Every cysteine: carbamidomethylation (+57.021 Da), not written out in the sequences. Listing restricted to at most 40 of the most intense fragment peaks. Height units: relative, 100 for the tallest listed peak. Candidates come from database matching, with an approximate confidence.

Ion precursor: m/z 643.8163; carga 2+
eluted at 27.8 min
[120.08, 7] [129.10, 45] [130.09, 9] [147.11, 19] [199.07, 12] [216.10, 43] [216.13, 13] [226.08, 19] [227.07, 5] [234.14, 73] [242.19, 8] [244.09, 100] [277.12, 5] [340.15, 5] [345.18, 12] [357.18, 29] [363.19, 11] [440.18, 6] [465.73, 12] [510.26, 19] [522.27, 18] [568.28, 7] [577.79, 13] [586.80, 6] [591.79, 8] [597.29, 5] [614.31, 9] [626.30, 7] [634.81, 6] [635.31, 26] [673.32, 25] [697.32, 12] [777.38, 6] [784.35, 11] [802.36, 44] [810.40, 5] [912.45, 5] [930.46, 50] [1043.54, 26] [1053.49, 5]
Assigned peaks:
F immonium: 120.08
y1-H2O: 129.10
y1-NH3: 130.09
y1: 147.11
a2: 216.10
y2-H2O: 216.13
b2-H2O: 226.08
b2-NH3: 227.07
y2: 234.14
internal IK: 242.19
b2: 244.09
internal FE: 277.12
b3-NH3: 340.15
y3-H2O: 345.18
b3: 357.18
y3: 363.19
internal EYF: 440.18
y7++: 465.73
y4: 510.26
y8++: 522.27
internal KEYF: 568.28
y9-H2O++: 577.79
y9++: 586.80
b5-NH3: 597.29
b5: 614.31
precursor-H2O++: 634.81
precursor-NH3++: 635.31
y5: 673.32
b6: 777.38
y6-H2O: 784.35
y6: 802.36
y7-H2O: 912.45
y7: 930.46
y8: 1043.54
b8: 1053.49
Peptide: NEIKEYFESK
Estimated probability: 99%
Formula: C58H87N13O20
Calculated mass: 1285.6190 Da
Intensity explained: 94%
Cleavages seen: 9 of 9
Precursor neutral mass: 1285.618 Da
Order not fixed by the main ion series: none

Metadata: Sample conditions: run type: standard. Peptide fragmentation: HCD. Origin: chemical peptide synthesis.